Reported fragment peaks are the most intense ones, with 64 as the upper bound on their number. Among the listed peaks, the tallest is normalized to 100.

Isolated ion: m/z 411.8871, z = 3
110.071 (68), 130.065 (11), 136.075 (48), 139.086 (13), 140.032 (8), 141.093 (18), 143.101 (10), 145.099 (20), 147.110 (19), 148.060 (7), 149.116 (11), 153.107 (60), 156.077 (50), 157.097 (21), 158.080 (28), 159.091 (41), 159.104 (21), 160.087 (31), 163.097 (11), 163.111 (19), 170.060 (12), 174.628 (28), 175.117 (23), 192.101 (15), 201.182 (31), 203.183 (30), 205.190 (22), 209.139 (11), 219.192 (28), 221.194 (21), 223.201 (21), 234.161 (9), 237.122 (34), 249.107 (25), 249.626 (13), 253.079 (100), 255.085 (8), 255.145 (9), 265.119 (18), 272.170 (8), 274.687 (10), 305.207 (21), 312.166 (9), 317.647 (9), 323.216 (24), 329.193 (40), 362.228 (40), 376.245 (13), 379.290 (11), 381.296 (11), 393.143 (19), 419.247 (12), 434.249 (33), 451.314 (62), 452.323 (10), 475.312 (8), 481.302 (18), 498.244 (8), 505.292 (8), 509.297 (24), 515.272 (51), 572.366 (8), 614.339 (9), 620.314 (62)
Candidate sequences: {"(itraq8)-EADVWGPR": "99%"}
Modifications: an iTRAQ 8-plex tag on the N-terminus; Formula: C48[13C]7H84N15[15N]O16; Calculated monoisotopic mass: 1232.6456 Da; Mass error: -5.0 ppm; Explained intensity: 21%; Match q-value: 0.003; Source protein: VWFA domain-containing protein (C7M84_015310, A0A423SR26); Position in protein: 136-143; Taxon: Penaeus vannamei; Observed mass: 1232.639 Da; Order not fixed by the main ion series: none
Annotated peaks:
| m/z | ion |
|---|---|
| 159.091 | imm. W |
| 175.117 | y1 |
| 249.626 | y4-NH3^2 |
| 255.145 | y2-NH3 |
| 272.170 | y2 |
| 312.166 | y3-NH3 |
| 329.193 | y3 |
| 434.249 | b1 |
| 498.244 | y4-NH3 |
| 505.292 | b2 |
| 515.272 | y4 |
| 614.339 | y5 |
| 620.314 | b3 |

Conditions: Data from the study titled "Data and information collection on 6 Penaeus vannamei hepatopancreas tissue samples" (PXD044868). The material is from Penaeus vannamei. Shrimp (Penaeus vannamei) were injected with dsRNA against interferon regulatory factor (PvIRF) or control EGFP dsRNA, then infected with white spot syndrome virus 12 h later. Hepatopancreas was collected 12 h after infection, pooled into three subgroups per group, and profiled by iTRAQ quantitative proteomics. The sample: material: hepatopancreas; treatment: white spot syndrome virus infection; time: 12 h post infection. The protease used was trypsin. Instrument = Q Exactive HF.